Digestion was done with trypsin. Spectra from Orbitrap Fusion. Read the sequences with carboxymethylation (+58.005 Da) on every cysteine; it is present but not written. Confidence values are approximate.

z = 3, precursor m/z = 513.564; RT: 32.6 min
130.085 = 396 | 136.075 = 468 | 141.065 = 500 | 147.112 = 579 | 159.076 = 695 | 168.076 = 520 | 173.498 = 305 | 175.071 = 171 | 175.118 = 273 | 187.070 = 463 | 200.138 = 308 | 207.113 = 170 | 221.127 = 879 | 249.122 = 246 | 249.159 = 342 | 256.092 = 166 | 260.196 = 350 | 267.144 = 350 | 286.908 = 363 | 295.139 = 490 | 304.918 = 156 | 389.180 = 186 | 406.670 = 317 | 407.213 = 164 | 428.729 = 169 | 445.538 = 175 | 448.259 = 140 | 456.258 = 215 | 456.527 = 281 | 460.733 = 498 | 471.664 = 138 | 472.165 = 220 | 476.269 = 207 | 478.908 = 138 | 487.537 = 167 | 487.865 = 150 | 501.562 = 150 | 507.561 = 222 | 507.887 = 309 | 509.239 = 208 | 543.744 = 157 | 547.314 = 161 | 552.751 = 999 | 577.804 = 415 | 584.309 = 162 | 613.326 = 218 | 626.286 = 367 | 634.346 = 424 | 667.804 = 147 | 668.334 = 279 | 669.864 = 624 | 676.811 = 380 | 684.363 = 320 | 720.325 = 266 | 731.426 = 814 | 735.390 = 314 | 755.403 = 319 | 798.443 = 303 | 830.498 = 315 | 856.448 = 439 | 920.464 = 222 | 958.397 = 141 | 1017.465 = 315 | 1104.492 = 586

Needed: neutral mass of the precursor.
M = (m/z − 1.00728) × 3 = 1537.670 Da.

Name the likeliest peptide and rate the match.
GETFSCTAAHSELK
How sure: 99%

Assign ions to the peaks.
| m/z | ion |
|---|---|
| 130.085 | y(1)-17 |
| 147.112 | y(1) |
| 159.076 | a(2) |
| 187.070 | b(2) |
| 260.196 | y(2) |
| 428.729 | y(8)^2+ |
| 476.269 | y(4) |
| 507.561 | p-18^3+ |
| 507.887 | p-17^3+ |
| 509.239 | y(9)^2+ |
| 543.744 | y(10)-18^2+ |
| 552.751 | y(10)^2+ |
| 613.326 | y(5) |
| 626.286 | y(11)^2+ |
| 667.804 | y(12)-18^2+ |
| 676.811 | y(12)^2+ |
| 684.363 | y(6) |
| 755.403 | y(7) |
| 856.448 | y(8) |
| 1017.465 | y(9) |
| 1104.492 | y(10) |

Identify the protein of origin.
IgM (A0A480QMR6), residues 226 to 239; number of other genes with the same peptide: 5.

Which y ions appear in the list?
y1, y2, y4, y5, y6, y7, y8, y9, y10, y11 and y12.